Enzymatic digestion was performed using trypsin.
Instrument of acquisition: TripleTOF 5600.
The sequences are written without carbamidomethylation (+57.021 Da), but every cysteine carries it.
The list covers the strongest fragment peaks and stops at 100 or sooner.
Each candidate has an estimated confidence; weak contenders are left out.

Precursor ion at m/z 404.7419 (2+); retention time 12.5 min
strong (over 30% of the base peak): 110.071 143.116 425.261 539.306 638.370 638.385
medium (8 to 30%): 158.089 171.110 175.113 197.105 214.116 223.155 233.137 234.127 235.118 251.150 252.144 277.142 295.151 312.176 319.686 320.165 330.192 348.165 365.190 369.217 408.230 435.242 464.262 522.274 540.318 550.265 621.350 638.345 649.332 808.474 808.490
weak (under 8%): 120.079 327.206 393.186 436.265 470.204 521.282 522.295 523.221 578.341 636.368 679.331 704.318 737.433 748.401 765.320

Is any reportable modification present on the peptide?
Negative.

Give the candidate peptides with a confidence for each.
AVVNLHR
Assignment confidence: 99%

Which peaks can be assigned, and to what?
| m/z | ion |
|---|---|
| 175.113 | y1 |
| 312.176 | y2 |
| 425.261 | y3 |
| 539.306 | y4 |
| 638.370 | y5 |
| 319.686 | y5^2 |
| 737.433 | y6 |
| 369.217 | y6^2 |
| 171.110 | b2 |
| 158.089 | y1-NH3 |
| 295.151 | y2-NH3 |
| 408.230 | y3-NH3 |
| 521.282 | y4-H2O |
| 522.274 | y4-NH3 |
| 621.350 | y5-NH3 |
| 143.116 | a2 |
| 808.474 | p |
| 214.116 | int. VN |
| 223.155 | int. LH-CO |
| 251.150 | int. LH |
| 365.190 | int. NLH |
| 464.262 | int. VNLH |
| 110.071 | imm. H |
| 540.318 | y4 isotope |

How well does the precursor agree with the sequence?
Taking 404.7430 as the calculated m/z, the error equals -2.8 ppm.

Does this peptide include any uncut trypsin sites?
Count: 0.

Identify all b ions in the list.
b2.

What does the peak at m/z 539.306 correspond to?
That's y4 at m/z 539.306, in other words the last 4 residues (NLHR), charge 1+.